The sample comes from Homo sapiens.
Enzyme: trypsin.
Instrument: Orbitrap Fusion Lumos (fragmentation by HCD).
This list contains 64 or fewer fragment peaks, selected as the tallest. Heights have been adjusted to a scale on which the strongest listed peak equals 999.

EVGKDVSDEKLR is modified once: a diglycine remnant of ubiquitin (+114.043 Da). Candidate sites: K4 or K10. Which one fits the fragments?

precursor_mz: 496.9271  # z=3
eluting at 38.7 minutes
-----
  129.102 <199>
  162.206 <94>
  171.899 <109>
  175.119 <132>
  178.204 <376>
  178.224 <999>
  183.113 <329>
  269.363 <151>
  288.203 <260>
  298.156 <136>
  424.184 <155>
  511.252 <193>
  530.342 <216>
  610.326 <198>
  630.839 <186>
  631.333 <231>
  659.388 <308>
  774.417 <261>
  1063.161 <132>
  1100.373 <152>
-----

The modification sits at K10, so the peptide is EVGKDVSDEK(gg)LR. The modification must be on K10, not on K4, to fit y3 at 530.342, y4 at 659.388 and y5 at 774.417.

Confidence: very strong, 99%
Identified fragments: 175.12 y1, 288.20 y2, 511.25 b5-H2O, 530.34 y3, 610.33 b6-H2O, 630.84 y10^2, 659.39 y4, 774.42 y5